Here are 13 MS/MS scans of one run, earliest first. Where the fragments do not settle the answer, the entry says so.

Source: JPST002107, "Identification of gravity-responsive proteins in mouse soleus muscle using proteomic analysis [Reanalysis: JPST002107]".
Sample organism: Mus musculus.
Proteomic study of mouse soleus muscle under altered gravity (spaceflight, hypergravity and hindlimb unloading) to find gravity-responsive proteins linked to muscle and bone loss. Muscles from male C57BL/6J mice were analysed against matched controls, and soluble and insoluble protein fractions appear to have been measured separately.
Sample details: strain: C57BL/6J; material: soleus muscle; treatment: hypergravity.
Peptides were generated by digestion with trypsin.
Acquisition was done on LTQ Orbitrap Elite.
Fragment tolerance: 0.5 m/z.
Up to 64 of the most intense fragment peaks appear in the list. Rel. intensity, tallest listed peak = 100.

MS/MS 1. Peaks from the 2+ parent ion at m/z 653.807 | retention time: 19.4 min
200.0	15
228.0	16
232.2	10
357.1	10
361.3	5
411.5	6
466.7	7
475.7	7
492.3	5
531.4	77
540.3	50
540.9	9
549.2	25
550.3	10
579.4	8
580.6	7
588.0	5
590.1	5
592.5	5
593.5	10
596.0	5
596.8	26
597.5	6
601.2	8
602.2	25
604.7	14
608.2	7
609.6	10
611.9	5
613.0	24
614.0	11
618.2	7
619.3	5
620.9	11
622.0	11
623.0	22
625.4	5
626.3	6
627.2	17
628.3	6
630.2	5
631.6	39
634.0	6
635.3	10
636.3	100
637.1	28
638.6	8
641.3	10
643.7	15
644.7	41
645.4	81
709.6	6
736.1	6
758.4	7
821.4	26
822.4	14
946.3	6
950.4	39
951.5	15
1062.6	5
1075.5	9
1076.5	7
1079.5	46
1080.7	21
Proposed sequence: NIEEK(cam)SGMEGR - fair, 75%
Labelled peaks:
200.0 → a2
228.0 → b2
232.2 → y2
357.1 → b3
361.3 → y3
475.7 → y8(2+)
492.3 → y4
531.4 → y9-H2O(2+)
540.3 → y9(2+)
549.2 → y5
550.3 → y5 M+1
596.8 → y10(2+)
618.2 → y6-H2O
636.3 → y6
637.1 → y6 M+1
644.7 → p-H2O(2+)
758.4 → b6
821.4 → y7
822.4 → y7 M+1
946.3 → b8
950.4 → y8
951.5 → y8 M+1
1075.5 → b9
1076.5 → b9 M+1
1079.5 → y9
1080.7 → y9 M+1

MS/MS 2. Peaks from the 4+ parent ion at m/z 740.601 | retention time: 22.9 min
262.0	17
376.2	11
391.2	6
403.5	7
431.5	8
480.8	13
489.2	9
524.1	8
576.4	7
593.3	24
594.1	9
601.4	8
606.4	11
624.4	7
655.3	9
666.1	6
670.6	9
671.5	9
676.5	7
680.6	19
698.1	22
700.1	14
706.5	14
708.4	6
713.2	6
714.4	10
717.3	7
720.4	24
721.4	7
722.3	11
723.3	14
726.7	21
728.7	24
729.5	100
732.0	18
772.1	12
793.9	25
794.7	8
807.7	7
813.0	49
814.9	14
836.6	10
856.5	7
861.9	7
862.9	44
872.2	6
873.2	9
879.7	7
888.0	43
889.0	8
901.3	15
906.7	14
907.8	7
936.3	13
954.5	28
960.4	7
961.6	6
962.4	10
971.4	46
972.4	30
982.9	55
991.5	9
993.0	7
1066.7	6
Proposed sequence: no reliable match

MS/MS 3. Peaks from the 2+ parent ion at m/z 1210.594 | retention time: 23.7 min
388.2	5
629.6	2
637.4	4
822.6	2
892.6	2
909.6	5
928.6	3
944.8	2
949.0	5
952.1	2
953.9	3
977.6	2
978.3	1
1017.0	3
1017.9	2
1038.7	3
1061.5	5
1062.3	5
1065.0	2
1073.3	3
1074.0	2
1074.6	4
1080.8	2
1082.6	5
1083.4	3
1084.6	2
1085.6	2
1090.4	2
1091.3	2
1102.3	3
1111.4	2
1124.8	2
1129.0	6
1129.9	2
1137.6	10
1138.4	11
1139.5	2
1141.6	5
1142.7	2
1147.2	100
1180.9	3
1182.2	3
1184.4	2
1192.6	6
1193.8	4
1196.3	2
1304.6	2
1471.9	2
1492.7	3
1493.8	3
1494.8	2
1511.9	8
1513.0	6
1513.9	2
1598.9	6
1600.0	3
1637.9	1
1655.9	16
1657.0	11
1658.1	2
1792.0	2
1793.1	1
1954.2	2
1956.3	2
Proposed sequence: GAP(ox)GPAGP(ox)KGSP(ox)GEAGRP(ox)GEAGLP(ox)GAK - fair, 65%
Labelled peaks:
388.2 → y4
637.4 → b8
909.6 → b11
928.6 → y10
949.0 → y20(2+)
977.6 → y21(2+)
1090.4 → y24(2+)
1102.3 → b25(2+)
1137.6 → b26(2+) or y25-H2O(2+)
1141.6 → y12
1142.7 → y12 M+1
1182.2 → y26(2+)
1492.7 → b17
1493.8 → y16-H2O
1511.9 → y16
1513.0 → y16 M+1
1598.9 → y17
1600.0 → y17 M+1
1655.9 → y18
1657.0 → y18 M+1
1792.0 → b20
1793.1 → b20 M+1
1954.2 → y21

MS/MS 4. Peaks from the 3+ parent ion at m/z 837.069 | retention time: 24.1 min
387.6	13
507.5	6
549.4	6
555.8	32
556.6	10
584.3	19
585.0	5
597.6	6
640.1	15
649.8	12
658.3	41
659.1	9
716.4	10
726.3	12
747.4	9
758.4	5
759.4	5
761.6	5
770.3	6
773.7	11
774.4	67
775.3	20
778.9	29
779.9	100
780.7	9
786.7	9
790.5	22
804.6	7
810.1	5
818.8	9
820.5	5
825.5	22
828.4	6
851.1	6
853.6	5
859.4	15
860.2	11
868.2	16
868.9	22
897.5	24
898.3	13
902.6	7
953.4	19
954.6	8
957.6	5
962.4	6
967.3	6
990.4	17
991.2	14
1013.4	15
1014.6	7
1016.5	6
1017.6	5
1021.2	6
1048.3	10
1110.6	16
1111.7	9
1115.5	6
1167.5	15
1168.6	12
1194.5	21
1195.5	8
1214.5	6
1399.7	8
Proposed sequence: GDTGAKGEP(ox)GATGVQGPP(ox)GPAGEEGKR - speculative, 30%; GDTGAKGEP(ox)GATGVQGPPGP(ox)AGEEGKR - speculative, 10%
Labelled peaks for the first candidate:
507.5 → y10(2+)
549.4 → b13-H2O(2+)
555.8 → y11(2+)
584.3 → y12(2+)
658.3 → y6-NH3
716.4 → b8
726.3 → y15(2+)
779.9 → y25(3+)
868.2 → b10-H2O
897.5 → y19(2+)
957.6 → b11
990.4 → y21(2+)
1013.4 → y10
1014.6 → y10 M+1
1110.6 → y11
1111.7 → y11 M+1
1115.5 → b13
1167.5 → y12
1168.6 → y12 M+1
1214.5 → b14
1399.7 → b16

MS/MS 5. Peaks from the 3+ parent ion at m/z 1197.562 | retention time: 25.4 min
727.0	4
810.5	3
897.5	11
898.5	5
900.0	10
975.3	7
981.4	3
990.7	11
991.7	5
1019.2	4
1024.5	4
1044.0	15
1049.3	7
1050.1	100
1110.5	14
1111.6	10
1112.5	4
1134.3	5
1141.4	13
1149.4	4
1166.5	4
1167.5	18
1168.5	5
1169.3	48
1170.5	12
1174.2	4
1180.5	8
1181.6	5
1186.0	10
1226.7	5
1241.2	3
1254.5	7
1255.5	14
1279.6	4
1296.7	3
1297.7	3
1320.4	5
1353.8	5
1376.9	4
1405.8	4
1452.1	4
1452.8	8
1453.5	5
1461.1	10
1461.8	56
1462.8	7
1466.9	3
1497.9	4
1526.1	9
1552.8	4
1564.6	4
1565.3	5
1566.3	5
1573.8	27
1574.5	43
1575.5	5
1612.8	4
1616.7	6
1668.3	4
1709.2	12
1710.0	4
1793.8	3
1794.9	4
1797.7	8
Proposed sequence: unidentified

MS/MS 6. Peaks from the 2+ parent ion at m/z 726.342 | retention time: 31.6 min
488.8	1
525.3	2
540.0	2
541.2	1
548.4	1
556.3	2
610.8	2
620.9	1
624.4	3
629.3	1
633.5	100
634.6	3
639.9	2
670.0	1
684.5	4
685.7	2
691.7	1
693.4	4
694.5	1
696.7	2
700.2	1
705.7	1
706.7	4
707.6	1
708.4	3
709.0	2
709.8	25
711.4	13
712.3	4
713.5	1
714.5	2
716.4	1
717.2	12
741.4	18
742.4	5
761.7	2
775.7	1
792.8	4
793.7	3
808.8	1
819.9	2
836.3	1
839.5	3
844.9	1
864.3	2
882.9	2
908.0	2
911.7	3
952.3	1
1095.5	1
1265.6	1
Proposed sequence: GEP(ox)GPSGLP(ox)GPP(ox)GER - speculative, 35%
Labelled peaks:
624.4 → y13-H2O(2+)
633.5 → y13(2+)
693.4 → b8-H2O
694.5 → b8-H2O M+1
711.4 → b8
712.3 → b8 M+1
717.2 → p-H2O(2+)
741.4 → y7
742.4 → y7 M+1
911.7 → y9

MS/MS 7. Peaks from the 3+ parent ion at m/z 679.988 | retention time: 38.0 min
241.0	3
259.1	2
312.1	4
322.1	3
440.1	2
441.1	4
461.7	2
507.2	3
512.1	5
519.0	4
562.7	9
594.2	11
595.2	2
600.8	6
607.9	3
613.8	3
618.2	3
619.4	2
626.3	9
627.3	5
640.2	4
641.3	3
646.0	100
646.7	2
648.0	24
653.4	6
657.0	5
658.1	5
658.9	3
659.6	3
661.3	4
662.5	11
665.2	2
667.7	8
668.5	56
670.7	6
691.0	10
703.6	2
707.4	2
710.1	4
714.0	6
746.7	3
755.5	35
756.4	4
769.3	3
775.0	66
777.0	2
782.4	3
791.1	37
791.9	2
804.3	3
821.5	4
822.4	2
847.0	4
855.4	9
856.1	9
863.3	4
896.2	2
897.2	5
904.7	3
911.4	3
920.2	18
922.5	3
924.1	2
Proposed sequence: QAEEAEEQSNTNLSK(cam)FR - good, 90%
Backbone bonds with an ion: 13 of 16 | Protein: Myosin-2 (Myh2, G3UW82)
Labelled peaks:
322.1 → y2
507.2 → y3
562.7 → y9(2+)
594.2 → y4
595.2 → y4 M+1
626.3 → y10(2+)
691.0 → y11(2+)
707.4 → y5
755.5 → y12(2+)
791.1 → y13(2+)
821.5 → y6
822.4 → y6 M+1
855.4 → y14(2+)
920.2 → y15(2+)
922.5 → y7

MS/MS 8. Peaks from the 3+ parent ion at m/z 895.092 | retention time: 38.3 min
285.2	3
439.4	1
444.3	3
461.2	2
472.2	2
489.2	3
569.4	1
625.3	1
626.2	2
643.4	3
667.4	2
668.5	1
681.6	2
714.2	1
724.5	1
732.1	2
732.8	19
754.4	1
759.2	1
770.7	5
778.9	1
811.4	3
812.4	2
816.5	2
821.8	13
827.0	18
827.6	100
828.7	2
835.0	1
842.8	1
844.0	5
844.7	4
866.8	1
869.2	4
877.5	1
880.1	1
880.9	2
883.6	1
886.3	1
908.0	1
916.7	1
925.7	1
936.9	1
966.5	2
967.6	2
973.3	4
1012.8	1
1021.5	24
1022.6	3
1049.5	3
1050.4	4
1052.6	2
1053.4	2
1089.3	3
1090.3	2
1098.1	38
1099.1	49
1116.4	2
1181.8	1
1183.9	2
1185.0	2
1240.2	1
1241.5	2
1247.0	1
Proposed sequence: GFP(ox)GNPGPP(ox)GSP(ox)GAAGHQGAIGSP(ox)GPAGPR - speculative, 30%
Labelled peaks:
472.2 → b5-NH3
489.2 → b5
643.4 → b7
667.4 → y7
668.5 → y7 M+1
732.8 → y25(3+)
770.7 → y26(3+)
811.4 → y9
812.4 → y9 M+1
827.0 → y28(3+)
844.0 → y19(2+)
1021.5 → y23(2+)
1049.5 → y24(2+)
1052.6 → y12
1098.1 → y25(2+)

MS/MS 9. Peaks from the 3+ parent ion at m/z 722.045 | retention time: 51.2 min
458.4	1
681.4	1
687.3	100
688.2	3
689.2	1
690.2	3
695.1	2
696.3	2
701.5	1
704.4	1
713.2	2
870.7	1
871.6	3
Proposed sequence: unknown

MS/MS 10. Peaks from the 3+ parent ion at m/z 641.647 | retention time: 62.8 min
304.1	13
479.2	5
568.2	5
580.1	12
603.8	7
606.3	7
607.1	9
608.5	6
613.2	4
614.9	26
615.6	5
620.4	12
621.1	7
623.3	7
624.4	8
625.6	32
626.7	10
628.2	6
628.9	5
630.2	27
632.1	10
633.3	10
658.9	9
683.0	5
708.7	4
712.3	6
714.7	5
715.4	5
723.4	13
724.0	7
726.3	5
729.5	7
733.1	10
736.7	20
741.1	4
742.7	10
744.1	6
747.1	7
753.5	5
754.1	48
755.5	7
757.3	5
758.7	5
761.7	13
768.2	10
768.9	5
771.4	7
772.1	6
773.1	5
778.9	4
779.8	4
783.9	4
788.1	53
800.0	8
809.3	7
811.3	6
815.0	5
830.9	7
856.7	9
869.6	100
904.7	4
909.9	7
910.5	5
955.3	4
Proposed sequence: no reliable match

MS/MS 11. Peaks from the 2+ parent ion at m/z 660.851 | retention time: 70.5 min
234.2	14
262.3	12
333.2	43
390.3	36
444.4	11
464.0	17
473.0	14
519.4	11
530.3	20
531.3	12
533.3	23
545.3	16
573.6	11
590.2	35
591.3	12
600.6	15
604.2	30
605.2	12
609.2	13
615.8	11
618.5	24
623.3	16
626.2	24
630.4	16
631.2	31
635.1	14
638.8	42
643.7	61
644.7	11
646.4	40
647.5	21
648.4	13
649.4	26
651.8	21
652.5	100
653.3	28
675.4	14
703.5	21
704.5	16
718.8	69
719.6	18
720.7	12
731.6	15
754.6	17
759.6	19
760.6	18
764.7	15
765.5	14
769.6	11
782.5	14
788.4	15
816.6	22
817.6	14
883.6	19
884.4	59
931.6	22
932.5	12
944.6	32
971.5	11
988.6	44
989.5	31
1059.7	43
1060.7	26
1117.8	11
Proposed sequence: NFDK(cam)ILAEWK - tentative, 60%; NFDKILAE(cam)WK - speculative, 10%
Labelled peaks for the first candidate:
234.2 → a2
262.3 → b2
333.2 → y2
473.0 → y7(2+)
530.3 → y8(2+)
533.3 → y4
545.3 → b4-NH3
604.2 → y9(2+)
646.4 → y5
647.5 → y5 M+1
651.8 → p-H2O(2+)
675.4 → b5
759.6 → y6
788.4 → b6
944.6 → y7
971.5 → b8-NH3
988.6 → b8
989.5 → b8 M+1
1059.7 → y8
1060.7 → y8 M+1

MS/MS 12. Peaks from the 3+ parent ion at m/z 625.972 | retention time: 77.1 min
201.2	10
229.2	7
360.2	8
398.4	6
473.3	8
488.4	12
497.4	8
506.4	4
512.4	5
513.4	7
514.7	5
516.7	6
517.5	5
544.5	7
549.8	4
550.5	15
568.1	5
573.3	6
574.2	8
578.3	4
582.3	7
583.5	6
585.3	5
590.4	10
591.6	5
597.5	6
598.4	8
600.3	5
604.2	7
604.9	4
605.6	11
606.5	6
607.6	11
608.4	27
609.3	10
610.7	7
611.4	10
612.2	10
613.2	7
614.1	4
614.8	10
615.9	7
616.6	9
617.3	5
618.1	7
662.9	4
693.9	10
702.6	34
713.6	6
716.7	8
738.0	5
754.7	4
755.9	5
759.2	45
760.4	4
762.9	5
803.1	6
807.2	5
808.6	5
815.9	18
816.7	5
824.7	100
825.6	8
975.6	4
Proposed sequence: DIMIEELSHFSN(deam)RGAR - tentative, 50%; DIMIEELSHFSNR(cit)GAR - speculative, 35%
Protein: Myozenin-2 (Myoz2, Q9JJW5)
Labelled peaks for the first candidate:
201.2 → a2
360.2 → b3
473.3 → b4 or y8(2+)
573.3 → y10(2+)
608.4 → b10(2+)
702.6 → y12(2+)
759.2 → y13(2+)
808.6 → y7
824.7 → y14(2+)

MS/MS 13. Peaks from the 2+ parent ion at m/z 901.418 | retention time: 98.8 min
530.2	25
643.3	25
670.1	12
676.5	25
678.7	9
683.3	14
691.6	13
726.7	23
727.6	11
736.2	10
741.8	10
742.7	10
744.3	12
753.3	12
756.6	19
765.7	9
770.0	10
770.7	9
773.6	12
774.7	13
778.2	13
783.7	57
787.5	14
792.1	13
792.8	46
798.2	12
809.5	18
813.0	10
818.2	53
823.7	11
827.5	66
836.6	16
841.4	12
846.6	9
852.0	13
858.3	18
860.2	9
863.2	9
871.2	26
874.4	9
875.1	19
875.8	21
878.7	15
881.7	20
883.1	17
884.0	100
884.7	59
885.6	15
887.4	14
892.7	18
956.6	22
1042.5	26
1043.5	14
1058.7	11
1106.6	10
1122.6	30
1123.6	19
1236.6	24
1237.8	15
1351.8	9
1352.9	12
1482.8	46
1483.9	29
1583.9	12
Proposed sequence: not identified